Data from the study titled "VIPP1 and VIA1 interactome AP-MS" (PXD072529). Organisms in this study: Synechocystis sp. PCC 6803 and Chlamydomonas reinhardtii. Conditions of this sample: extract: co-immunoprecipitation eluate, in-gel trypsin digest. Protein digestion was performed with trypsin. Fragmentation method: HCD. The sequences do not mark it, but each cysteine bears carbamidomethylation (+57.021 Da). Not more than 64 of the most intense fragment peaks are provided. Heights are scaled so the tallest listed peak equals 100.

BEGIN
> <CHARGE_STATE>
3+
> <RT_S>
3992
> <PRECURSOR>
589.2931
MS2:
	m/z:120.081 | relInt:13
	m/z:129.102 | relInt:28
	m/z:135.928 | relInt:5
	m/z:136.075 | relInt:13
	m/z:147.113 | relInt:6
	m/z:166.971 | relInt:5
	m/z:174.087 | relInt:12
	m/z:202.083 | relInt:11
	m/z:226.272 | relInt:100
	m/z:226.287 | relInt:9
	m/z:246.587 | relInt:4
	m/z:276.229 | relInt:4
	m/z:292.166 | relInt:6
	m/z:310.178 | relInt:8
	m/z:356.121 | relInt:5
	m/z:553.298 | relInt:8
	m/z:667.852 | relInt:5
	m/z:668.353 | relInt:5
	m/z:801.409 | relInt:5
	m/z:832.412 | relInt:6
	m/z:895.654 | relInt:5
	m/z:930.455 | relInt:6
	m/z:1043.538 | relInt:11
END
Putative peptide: NSTEYKLETFGSVYK
Posterior probability: 99%
Elemental formula: C80H120N18O27 | Bond coverage: 8 of 14 | From protein: 40S ribosomal protein S7 (CHLRE_12g498900v5, A8JGI9) | Position in protein: 163-177 | Species: Chlamydomonas reinhardtii | Precursor neutral mass: 1764.857 Da
Fragment matches: 120.081 imm. F, 129.102 y(1)-H2O, 136.075 imm. Y, 147.113 y(1), 174.087 a(2), 202.083 b(2), 292.166 y(2)-H2O, 310.178 y(2), 553.298 y(5), 667.852 y(11)++, 668.353 y(11)++ iso1, 801.409 y(7), 930.455 y(8), 1043.538 y(9)